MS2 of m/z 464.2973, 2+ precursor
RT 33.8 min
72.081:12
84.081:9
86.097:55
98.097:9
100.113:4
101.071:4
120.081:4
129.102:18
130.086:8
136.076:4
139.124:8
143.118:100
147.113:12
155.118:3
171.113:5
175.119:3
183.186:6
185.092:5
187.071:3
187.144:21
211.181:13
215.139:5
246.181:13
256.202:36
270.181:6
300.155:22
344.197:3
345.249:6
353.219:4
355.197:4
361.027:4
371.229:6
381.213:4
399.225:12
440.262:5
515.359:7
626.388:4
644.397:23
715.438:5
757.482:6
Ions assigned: 72.081 -> imm(V), 84.081 -> imm(K-NH3), 86.097 -> imm(L/I), 129.102 -> y1-H2O, 130.086 -> y1-NH3, 143.118 -> a1, 147.113 -> y1, 171.113 -> b1, 187.071 -> internal-EG, 246.181 -> y2, 256.202 -> a2, 270.181 -> internal-GLV, 300.155 -> internal-IEG, 345.249 -> y3, 399.225 -> internal-EGLV, 515.359 -> y5, 626.388 -> y6-H2O, 644.397 -> y6, 757.482 -> y7
Sequence: [Carbamidomethyl]-LIEGLVVK
Reliability: 90%
Other possibilities: nothing close
Calculated monoisotopic mass: 926.5801 Da | Error: -0.0 ppm | Intensity explained: 75% | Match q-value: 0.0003 | From protein: Titin (Ttn, A2ASS6) | Location: 19305-19312 | Taxon: Mus musculus | Observed mass: 926.580 Da | Order not shown by the fragments: G4-L5

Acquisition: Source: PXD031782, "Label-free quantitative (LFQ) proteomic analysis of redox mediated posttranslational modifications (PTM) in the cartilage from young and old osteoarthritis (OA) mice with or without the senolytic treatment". Taxon: Mus musculus. The sample: strain: C57BL/6; material: knee joint cartilage; health: osteoarthritis (anterior cruciate ligament transection). Cleaved with trypsin. The mass spectrometer was Q Exactive HF.